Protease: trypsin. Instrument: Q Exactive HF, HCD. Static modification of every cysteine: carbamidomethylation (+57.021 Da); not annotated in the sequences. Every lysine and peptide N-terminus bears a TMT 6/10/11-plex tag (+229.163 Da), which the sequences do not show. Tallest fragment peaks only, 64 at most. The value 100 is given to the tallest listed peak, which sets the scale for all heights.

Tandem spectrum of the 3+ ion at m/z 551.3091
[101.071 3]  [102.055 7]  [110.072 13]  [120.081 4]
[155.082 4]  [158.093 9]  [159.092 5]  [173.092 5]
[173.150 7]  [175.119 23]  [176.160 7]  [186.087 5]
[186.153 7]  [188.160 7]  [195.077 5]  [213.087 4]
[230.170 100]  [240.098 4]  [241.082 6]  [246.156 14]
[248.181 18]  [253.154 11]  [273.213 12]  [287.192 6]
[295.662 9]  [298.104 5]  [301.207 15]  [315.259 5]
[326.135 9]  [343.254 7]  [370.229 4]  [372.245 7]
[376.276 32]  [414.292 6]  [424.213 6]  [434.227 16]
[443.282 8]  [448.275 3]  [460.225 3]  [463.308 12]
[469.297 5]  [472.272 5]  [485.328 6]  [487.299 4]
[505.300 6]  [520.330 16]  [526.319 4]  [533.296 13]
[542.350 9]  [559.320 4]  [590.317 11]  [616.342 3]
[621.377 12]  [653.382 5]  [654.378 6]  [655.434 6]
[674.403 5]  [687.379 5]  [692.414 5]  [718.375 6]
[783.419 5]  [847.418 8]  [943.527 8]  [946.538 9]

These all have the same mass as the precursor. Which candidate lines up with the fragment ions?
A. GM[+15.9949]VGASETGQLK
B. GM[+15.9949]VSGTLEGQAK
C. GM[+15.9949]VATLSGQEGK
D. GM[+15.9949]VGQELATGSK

D, peptide GM[+15.9949]VGQELATGSK. The number of matched b and y ions is 5 for A, 4 for B, 4 for C and 11 for D.

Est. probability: 99%
Fragment assignments:
101.071,imm Q
102.055,imm E
230.170,cleaved tag
287.192,b1
370.229,b2-CH4SO
376.276,y1
434.227,b2
463.308,y2
469.297,b3-CH4SO
505.300,a3
520.330,y3
526.319,b4-CH4SO
533.296,b3
590.317,b4
621.377,y4
654.378,b5-CH4SO
674.403,y5-H2O
692.414,y5
718.375,b5
783.419,b6-CH4SO
847.418,b6